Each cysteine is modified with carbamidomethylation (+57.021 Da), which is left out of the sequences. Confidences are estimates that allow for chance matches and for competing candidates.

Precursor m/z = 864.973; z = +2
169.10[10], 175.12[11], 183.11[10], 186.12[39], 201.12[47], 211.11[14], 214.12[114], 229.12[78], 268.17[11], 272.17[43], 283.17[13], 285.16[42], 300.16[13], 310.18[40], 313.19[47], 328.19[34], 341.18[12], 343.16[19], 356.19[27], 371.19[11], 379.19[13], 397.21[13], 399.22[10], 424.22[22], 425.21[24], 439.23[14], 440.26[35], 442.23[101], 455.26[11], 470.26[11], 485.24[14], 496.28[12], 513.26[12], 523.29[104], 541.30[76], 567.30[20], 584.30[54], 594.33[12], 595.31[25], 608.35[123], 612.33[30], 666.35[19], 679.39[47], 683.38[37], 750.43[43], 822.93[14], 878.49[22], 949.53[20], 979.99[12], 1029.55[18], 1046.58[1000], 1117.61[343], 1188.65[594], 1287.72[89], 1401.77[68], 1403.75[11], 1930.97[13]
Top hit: EVVNVAAPAQAAPAPAPR [99%]
Modified residues: none; Theoretical neutral mass: 1727.9319 Da; Bond coverage: 14 of 17; From protein: Chromosomal replication initiator protein DnaA (dnaA, A0A0A6GI83); Residues: 89-106; Species: Enterobacter cloacae; Measured neutral mass: 1727.931 Da
Explained peaks:
* 1046.58 = y(11)
* 1188.65 = y(13)
* 1117.61 = y(12)
* 608.35 = y(6)
* 214.12 = VN internal
* 523.29 = b(5)-H2O
* 442.23 = b(4)
* 1287.72 = y(14)
* 229.12 = b(2)
* 541.30 = b(5)
* 1401.77 = y(15)
* 201.12 = a(2)
* 313.19 = VVN internal
* 679.39 = y(7)
* 272.17 = y(2)
* 750.43 = y(8)
* 285.16 = NVA internal
* 310.18 = b(3)-H2O
* 186.12 = VN-CO internal
* 683.38 = b(7)
* 440.26 = y(4)
* 328.19 = b(3)
* 612.33 = b(6)
* 356.19 = NVAA internal
* 595.31 = b(6)-NH3
* 425.21 = b(4)-NH3
* 878.49 = y(9)
* 424.22 = b(4)-H2O
* 949.53 = y(10)
* 666.35 = b(7)-NH3
* 1029.55 = y(11)-NH3
* 439.23 = PAQAA internal
* 211.11 = b(2)-H2O
* 594.33 = b(6)-H2O
* 175.12 = y(1)
* 169.10 = AP internal

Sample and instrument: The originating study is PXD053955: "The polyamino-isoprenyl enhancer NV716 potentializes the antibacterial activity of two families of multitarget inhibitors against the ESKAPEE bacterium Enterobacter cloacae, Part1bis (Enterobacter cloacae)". Origin (species): Enterobacter cloacae. Recorded for this sample: strain: ATCC 23355; material: cell lysate; extract: streptavidin enrichment of click-labelled proteins. Enzyme: trypsin. The instrument in this experiment was Q Exactive Plus. Multiply charged fragments may be listed at their singly charged m/z, since the data were charge-deconvoluted.